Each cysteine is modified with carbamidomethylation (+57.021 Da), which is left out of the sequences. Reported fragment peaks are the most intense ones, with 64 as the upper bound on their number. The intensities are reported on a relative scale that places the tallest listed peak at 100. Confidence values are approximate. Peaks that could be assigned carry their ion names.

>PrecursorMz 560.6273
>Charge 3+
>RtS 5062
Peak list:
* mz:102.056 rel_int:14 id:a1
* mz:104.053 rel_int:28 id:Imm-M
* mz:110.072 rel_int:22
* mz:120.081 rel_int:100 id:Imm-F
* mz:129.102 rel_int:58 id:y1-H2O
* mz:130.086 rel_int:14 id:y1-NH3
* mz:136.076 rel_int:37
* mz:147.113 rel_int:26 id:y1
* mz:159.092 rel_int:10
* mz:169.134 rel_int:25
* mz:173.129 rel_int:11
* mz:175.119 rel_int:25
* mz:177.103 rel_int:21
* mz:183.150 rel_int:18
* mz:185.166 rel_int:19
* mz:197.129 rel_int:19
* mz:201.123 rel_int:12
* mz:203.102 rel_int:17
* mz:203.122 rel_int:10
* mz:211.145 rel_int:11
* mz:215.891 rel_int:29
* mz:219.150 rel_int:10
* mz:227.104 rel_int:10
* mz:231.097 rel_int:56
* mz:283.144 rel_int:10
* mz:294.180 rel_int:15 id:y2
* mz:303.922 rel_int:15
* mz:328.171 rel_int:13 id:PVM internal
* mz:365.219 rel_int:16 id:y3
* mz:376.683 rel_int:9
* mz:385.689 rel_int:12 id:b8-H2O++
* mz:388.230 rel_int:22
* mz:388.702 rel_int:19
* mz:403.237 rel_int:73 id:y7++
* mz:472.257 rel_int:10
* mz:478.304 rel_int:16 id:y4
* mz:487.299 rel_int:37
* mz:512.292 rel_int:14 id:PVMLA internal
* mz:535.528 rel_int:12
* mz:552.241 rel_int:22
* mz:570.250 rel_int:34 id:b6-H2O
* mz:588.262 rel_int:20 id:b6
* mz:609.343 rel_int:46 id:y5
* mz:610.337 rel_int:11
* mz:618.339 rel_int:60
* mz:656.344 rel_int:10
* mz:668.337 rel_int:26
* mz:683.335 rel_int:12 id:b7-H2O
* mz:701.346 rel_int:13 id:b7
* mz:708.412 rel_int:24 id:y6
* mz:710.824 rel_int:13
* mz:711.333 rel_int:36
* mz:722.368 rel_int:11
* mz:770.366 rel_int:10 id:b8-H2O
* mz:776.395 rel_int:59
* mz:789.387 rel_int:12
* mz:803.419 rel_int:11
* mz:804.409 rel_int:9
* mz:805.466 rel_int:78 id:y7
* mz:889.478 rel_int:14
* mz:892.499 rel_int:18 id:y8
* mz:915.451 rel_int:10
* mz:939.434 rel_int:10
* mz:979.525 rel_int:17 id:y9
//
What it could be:
* EGKDASLSSPVMLAFK - firm
Modifications: none
Chemical formula: C74H122N18O24S
Calculated mass: 1678.8600 Da
Source protein: Translin-associated protein X (Tsnax, Q9QZE7)
Residues: 25-40
Measured neutral mass: 1678.860 Da

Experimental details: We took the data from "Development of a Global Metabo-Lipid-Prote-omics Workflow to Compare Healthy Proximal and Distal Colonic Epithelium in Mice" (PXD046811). Sample source (organism): Mus musculus. Sample conditions: genotype: wild type; health: healthy. The sample was digested using trypsin. Fragmentation was carried out by HCD, with Q Exactive HF-X as the instrument.